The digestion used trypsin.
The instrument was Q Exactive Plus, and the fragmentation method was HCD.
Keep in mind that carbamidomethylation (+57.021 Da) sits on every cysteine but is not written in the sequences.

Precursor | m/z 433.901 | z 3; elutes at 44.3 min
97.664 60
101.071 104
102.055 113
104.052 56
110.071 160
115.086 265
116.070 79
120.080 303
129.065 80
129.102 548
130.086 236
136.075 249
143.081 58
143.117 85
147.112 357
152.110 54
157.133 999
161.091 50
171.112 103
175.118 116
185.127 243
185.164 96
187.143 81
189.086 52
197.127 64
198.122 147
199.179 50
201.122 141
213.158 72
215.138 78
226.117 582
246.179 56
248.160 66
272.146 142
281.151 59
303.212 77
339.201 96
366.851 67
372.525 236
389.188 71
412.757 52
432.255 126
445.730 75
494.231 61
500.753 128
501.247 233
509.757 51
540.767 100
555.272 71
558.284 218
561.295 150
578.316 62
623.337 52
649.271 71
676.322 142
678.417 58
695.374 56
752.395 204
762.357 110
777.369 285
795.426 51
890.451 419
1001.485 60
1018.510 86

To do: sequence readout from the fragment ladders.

For the precursor at m/z 433.901 in charge state 3+, the neutral mass is 1298.681 Da.

Take water plus a proton (19.018) as the start and read the y series from the C-terminus:
y1 147.112: +128.094 = K
y2 303.212: +156.100 = R
y3 432.255: +129.043 = possibly E
y4 561.295: +129.040 = E
y5 676.322: +115.027 = D
y6 777.369: +101.047 = T
y7 890.451: +113.082 = L/I
y8 1018.510: +128.059 = Q
The last y ion falls 281.18 short of MH+, which corresponds to unidentified residues

These singly charged ions give only part of the sequence: (281.18 Da)QLTDE(129.043 Da)RK. Read L as L or I.

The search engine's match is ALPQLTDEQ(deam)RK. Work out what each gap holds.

Gap 281.18 -> ALP (281.174)
Gap 129.043 -> Q(deam) (129.043)
Its calculated mass is 1298.683 Da, and the precursor gives 1298.681.

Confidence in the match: firm, 99%
Peaks accounted for:
ion	m/z
y1	147.112
y2	303.212
y2++	152.110
y3	432.255
y4	561.295
y4++	281.151
y5	676.322
y6	777.369
y6++	389.188
y7	890.451
y7++	445.730
y8	1018.510
y8++	509.757
y9++	558.284
y9+++	372.525
b2	185.127
y1-H2O	129.102
y1-NH3	130.086
y4-H2O++	272.146
y8-NH3	1001.485
y8-H2O++	500.753
y8-NH3++	501.247
a2	157.133
internal LT-CO	187.143
internal LT-H2O	197.127
internal PQ-CO	198.122
internal LT	215.138
internal PQ	226.117
internal LPQ	339.201
internal PQLTD	555.272
immonium Q	101.071
immonium E	102.055